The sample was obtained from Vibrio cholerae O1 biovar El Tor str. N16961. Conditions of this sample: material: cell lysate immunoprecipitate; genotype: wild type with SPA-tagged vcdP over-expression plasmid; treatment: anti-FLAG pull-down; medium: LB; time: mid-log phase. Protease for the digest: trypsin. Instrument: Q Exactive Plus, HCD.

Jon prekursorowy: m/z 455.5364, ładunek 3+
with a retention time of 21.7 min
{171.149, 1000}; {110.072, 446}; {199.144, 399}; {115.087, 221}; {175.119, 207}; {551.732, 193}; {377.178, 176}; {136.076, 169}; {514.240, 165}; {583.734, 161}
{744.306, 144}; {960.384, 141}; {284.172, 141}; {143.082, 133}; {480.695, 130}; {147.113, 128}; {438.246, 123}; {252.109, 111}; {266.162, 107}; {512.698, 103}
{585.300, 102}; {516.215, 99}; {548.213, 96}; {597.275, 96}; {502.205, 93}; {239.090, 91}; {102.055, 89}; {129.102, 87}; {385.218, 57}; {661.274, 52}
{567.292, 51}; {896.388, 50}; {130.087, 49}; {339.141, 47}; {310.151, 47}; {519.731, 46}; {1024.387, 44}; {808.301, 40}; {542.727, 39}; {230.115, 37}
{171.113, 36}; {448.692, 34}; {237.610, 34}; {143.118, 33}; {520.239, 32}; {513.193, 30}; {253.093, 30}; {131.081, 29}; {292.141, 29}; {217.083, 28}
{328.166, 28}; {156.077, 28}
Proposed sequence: VVAASEM[Oxidation]M[Oxidation]HSDR [firm]
Calculated mass: 1363.5860 Da | Precursor mass error: +1.0 ppm | Intensity explained: 70% | From protein: Glutaminase (glsA, Q9KUR1) | Taxon: Vibrio cholerae | Precursor neutral mass: 1363.587 Da
Fragment ions: 175.119 = y1 | 377.178 = y3 | 514.240 = y4 | 661.274 = y5 | 808.301 = y6 | 1024.387 = y8 | 512.698 = y8++ | 548.213 = y9++ | 583.734 = y10++ | 199.144 = b2 | 597.275 = y5-CH4SO | 744.306 = y6-CH4SO | 960.384 = y8-CH4SO | 480.695 = y8-CH4SO++ | 516.215 = y9-CH4SO++ | 551.732 = y10-CH4SO++ | 171.149 = a2 | 115.087 = internal AA-CO | 143.082 = internal AA | 143.118 = internal VA-CO | 171.113 = internal VA | 217.083 = internal SE | 230.115 = internal AAS | 102.055 = imm(E) | 110.072 = imm(H)